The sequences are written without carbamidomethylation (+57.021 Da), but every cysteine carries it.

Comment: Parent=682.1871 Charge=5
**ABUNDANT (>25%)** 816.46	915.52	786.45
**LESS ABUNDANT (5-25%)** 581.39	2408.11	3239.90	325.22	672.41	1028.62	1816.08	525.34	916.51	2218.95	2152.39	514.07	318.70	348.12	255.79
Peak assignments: internal-VKP 325.22 | b5 525.34 | b6 672.41 | b7 786.45 | y7 816.46 | y8 915.52 | y9 1028.62
Rank 1: TVKPVFNLNDDIIRGVLAGINELVGEDKVLR
P(correct): 60%
Other candidates: none close
Neutral mass: 3405.899 Da

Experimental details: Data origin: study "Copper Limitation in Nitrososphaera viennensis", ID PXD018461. Organism of origin: Nitrososphaera viennensis EN76. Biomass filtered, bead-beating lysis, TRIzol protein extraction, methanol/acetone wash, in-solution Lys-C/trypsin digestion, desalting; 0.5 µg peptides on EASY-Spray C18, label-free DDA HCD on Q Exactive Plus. Sample conditions: strain: EN76; material: cells; treatment: copper limitation (TETA chelator); time: 13 days; extract: TRIzol protein extract. The protease here was trypsin. Acquisition instrument: Q Exactive Plus. These are deconvoluted peaks, so an ion of higher charge, the precursor included, can appear at its 1+ m/z.